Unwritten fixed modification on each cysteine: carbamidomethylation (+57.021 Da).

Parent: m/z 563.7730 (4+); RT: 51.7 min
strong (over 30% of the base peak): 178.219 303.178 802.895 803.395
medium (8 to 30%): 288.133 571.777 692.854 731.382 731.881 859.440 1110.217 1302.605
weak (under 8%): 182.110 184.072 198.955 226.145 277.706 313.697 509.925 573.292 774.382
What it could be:
1) NDGTFIGYK[GG]ERPQDVDQR: probable
Calculated monoisotopic mass: 2251.0618 Da | Matched intensity: 50% | Backbone bonds with an ion: 6 of 17 | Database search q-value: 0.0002 | Protein match: RAC-alpha serine/threonine-protein kinase (AKT1, P31749) | Organism: Homo sapiens | Neutral mass: 2251.063 Da | Order taken from the database: N1-F5, E10-D16, Q17-R18
Fragment ions: [(803.395, "y12++ isotope"), (802.895, "y12++"), (303.178, "y2+"), (859.440, "y13++"), (692.854, "y10++"), (571.777, "y9++"), (774.382, "y11++"), (573.292, "y13+++")]

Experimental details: Sample: Homo sapiens. Sample conditions: strain: HEK293T; material: cells; genotype: mysterin ATPase mutant (K2426A/K2775A) overexpression; extract: K-ε-GG ubiquitin remnant peptide enrichment. enzyme=trypsin. The fragmentation method was HCD, and the measurements were made on Orbitrap Fusion Lumos.